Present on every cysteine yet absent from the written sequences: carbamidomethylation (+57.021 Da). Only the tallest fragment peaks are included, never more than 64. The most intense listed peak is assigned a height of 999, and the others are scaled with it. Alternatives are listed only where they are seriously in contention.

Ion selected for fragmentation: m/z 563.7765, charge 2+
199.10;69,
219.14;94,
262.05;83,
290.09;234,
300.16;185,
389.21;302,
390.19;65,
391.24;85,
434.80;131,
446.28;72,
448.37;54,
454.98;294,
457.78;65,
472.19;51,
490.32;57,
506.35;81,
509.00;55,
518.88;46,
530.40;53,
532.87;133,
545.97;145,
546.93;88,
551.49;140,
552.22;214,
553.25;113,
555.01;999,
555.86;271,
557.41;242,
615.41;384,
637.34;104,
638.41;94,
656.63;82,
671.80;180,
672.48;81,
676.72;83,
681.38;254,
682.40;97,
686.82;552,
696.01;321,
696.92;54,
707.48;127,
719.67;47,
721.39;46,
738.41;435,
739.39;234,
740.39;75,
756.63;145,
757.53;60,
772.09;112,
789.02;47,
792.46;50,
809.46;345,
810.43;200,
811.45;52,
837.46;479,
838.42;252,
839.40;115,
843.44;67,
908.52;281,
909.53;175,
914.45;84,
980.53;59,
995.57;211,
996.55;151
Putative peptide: MSVQEYIEK
Confidence in the match: 0.99
Alternative assignments: none found
PTMs: none; Formula: C49H79N11O17S; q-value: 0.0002; Protein: phosphopyruvate hydratase (CHLRE_12g513200v5, A8JH98); Position in protein: 1-9; Protein's organism: Chlamydomonas reinhardtii; Precursor neutral mass: 1125.538 Da
Matched peaks:
199.10;69 n/a,
219.14;94 b2+,
262.05;83 n/a,
290.09;234 n/a,
300.16;185 b3-H2O+,
389.21;302 y3+,
390.19;65 y3+ M+1,
391.24;85 n/a,
434.80;131 n/a,
446.28;72 b4+,
448.37;54 n/a,
454.98;294 y7++,
457.78;65 n/a,
472.19;51 n/a,
490.32;57 n/a,
506.35;81 n/a,
509.00;55 n/a,
518.88;46 n/a,
530.40;53 n/a,
532.87;133 n/a,
545.97;145 n/a,
546.93;88 n/a,
551.49;140 n/a,
552.22;214 y4+,
553.25;113 n/a,
555.01;999 parent-H2O++,
555.86;271 n/a,
557.41;242 n/a,
615.41;384 n/a,
637.34;104 n/a,
638.41;94 n/a,
656.63;82 n/a,
671.80;180 n/a,
672.48;81 n/a,
676.72;83 n/a,
681.38;254 y5+,
682.40;97 y5+ M+1,
686.82;552 n/a,
696.01;321 n/a,
696.92;54 n/a,
707.48;127 n/a,
719.67;47 n/a,
721.39;46 b6-NH3+,
738.41;435 b6+,
739.39;234 b6+ M+1,
740.39;75 n/a,
756.63;145 n/a,
757.53;60 n/a,
772.09;112 n/a,
789.02;47 n/a,
792.46;50 y6-NH3+,
809.46;345 y6+,
810.43;200 y6+ M+1,
811.45;52 n/a,
837.46;479 n/a,
838.42;252 n/a,
839.40;115 n/a,
843.44;67 n/a,
908.52;281 y7+,
909.53;175 y7+ M+1,
914.45;84 n/a,
980.53;59 b8+,
995.57;211 y8+,
996.55;151 y8+ M+1

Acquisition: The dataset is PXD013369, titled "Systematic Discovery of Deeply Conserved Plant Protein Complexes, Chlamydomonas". The sample was obtained from Chlamydomonas reinhardtii. The sample: run type: fraction series; strain: UTEX 2337 (cell wall-less); material: whole cells; extract: nuclear extract (CelLytic PN kit); method: size exclusion fractionation (BioSep-SEC-s4000), Orbitrap Fusion; fraction: 27. Proteins were proteolysed with trypsin. Fragment tolerance: 0.5 m/z.